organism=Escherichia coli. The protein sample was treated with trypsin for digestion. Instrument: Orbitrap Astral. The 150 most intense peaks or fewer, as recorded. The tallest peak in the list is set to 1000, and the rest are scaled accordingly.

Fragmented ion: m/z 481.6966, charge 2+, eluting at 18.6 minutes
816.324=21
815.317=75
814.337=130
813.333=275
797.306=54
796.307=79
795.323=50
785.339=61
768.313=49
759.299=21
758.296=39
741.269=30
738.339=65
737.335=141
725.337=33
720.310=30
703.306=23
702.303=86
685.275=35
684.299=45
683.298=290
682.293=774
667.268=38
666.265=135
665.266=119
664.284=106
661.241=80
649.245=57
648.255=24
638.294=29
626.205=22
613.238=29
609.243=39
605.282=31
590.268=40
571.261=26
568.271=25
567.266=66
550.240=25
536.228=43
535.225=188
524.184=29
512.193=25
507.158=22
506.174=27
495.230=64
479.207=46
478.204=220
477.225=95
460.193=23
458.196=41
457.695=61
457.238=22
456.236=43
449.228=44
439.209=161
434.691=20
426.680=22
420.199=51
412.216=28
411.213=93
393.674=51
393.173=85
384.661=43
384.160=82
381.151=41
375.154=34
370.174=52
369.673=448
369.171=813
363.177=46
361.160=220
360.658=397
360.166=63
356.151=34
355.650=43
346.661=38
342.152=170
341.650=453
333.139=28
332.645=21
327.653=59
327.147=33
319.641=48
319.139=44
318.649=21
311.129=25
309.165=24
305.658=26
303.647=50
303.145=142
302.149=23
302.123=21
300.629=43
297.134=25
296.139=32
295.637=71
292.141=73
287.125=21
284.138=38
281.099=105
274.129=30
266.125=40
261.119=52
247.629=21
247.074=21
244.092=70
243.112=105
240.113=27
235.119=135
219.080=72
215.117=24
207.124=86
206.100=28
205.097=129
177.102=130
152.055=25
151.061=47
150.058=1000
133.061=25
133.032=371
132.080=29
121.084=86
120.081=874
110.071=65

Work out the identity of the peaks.
m/z 150.058: y1
m/z 120.081: imm F
m/z 682.293: b6
m/z 341.650: b6 2+
m/z 683.298: b6 isotope
m/z 813.333: b7
m/z 478.204: int. PHQD
m/z 342.152: b6 2+ isotope
m/z 439.209: b4
m/z 235.119: int. PH
m/z 177.102: a2
m/z 814.337: b7 isotope
m/z 205.097: b2
m/z 665.266: b6-NH3
m/z 664.284: b6-H2O
m/z 281.099: y2
m/z 411.213: a4
m/z 207.124: int. PH-CO
m/z 121.084: imm F isotope
m/z 661.241: y5
m/z 796.307: b7-NH3
m/z 815.317: y7
m/z 292.141: int. GPH
m/z 219.080: int. DM-CO
m/z 244.092: int. QD
m/z 567.266: b5
m/z 110.071: imm H
m/z 785.339: a7
m/z 797.306: b7-NH3 isotope
m/z 420.199: int. GPHQ
m/z 795.323: b7-H2O
m/z 151.061: y1 isotope
m/z 363.177: int. PHQ
m/z 479.207: int. PHQD isotope
m/z 684.299: b6 2nd isotope
m/z 381.151: int. HQD
m/z 266.125: int. HQ
m/z 609.243: int. PHQDM
m/z 758.296: y6
m/z 284.138: b5 2+
m/z 741.269: y6-NH3
m/z 524.184: y4
m/z 206.100: b2 isotope
m/z 333.139: b6-NH3 2+
m/z 412.216: a4 isotope
m/z 506.174: y4-H2O
m/z 550.240: b5-NH3
m/z 568.271: b5 isotope
m/z 512.193: int. HQDM
m/z 302.149: b3
m/z 507.158: y4-NH3
m/z 816.324: y7 isotope
m/z 332.645: b6-H2O 2+
m/z 247.074: int. DM
m/z 759.299: y6 isotope

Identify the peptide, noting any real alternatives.
* FGPHQDMM	confident